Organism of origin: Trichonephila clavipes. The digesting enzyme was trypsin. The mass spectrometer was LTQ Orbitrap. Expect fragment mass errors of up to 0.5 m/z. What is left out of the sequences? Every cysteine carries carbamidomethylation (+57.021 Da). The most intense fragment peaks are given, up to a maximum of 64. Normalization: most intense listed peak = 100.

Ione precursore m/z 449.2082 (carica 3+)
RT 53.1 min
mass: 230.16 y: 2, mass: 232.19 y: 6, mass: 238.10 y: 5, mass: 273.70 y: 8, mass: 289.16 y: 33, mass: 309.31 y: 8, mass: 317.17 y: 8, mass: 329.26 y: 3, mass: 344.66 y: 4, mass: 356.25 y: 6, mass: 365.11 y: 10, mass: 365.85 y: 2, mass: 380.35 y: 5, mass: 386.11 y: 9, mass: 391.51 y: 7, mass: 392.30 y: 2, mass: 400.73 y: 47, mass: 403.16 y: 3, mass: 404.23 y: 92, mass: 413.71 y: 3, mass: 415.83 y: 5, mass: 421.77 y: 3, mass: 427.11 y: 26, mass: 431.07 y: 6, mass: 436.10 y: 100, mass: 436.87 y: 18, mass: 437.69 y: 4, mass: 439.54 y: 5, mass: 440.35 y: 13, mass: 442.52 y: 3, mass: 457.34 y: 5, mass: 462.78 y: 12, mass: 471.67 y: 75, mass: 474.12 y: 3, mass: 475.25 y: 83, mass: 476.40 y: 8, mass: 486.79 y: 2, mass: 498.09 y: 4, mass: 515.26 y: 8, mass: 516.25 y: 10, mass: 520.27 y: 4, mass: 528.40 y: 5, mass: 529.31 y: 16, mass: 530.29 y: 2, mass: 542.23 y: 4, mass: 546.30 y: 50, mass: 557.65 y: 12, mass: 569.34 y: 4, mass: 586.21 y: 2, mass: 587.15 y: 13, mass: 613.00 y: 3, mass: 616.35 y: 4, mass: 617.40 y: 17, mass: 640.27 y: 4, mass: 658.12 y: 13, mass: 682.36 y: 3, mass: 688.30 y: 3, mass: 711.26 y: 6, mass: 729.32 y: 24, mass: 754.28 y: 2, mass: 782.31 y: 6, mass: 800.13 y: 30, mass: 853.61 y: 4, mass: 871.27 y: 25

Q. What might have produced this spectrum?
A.
* GGDSGAAAAAAAADGGR (very high, 99%)

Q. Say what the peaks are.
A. 230.16: b_3, 232.19: y_2, 273.70: y_6 2+, 289.16: y_3, 309.31: y_7 2+, 317.17: b_4, 344.66: y_8 2+, 365.11: b_10 2+, 380.35: y_9 2+, 386.11: y_4-H2O, 400.73: b_11 2+, 404.23: y_4, 415.83: y_10 2+, 427.11: b_6-H2O or b_12-H2O 2+, 436.10: b_12 2+, 462.78: b_13-H2O 2+, 471.67: b_13 2+, 475.25: y_5, 476.40: y_5 isotope, 486.79: y_12 2+, 515.26: y_13 2+, 516.25: b_7, 529.31: b_14 2+ or y_6-NH3, 546.30: y_6, 557.65: b_15 2+, 587.15: b_8, 616.35: y_15 2+, 617.40: y_7, 640.27: b_9-H2O, 688.30: y_8, 729.32: b_10, 782.31: b_11-H2O, 871.27: b_12

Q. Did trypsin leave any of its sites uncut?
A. The peptide contains none.

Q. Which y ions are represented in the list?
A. y2, y3, y4, y5, y6, y7, y8, y9, y10, y12, y13 and y15.

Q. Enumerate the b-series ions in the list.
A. b3, b4, b7, b8, b10, b11, b12, b13 and b15.

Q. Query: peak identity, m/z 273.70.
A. m/z 273.70, ion y_6 2+, the last 6 residues (AADGGR), charge 2+.